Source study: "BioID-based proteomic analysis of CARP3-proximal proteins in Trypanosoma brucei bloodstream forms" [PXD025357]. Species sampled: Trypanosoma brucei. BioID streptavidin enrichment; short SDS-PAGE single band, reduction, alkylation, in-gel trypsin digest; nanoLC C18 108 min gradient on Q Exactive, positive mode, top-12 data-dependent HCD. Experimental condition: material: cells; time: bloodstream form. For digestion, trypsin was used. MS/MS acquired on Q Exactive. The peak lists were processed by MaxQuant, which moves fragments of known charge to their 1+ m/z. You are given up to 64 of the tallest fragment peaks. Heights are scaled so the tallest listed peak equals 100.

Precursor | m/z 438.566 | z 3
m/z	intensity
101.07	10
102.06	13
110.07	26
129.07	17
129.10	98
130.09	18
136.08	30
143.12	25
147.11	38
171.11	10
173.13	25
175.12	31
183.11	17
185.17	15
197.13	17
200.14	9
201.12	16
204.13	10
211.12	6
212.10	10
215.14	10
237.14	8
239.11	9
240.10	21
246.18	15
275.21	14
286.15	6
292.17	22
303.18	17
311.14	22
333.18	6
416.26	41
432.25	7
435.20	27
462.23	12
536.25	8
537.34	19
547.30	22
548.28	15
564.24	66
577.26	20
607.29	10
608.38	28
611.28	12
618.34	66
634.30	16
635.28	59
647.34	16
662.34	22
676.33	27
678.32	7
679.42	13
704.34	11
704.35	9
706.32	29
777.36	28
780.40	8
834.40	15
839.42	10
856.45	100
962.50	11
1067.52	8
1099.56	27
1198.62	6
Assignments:
- 147.11: y1
- 275.21: y2
- 537.34: y4
- 608.38: y5
- 679.42: y6
- 435.20: b3
- 564.24: b4
- 635.28: b5
- 706.32: b6
- 777.36: b7
- 129.10: y1-H2O
- 130.09: y1-NH3
- 536.25: a4
- 607.29: a5
- 678.32: a6
- 102.06: imm. E
- 136.08: imm. Y
Candidate sequences:
#1 RYDEAAAVYKK, 0.99
Modified residues: none
Elemental formula: C59H92N16O18
Share of listed intensity explained: 37%
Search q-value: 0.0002
From protein: Stress-induced protein sti1, putative (Tb05.26K5.210, Q57ZX0)
Measured neutral mass: 1312.676 Da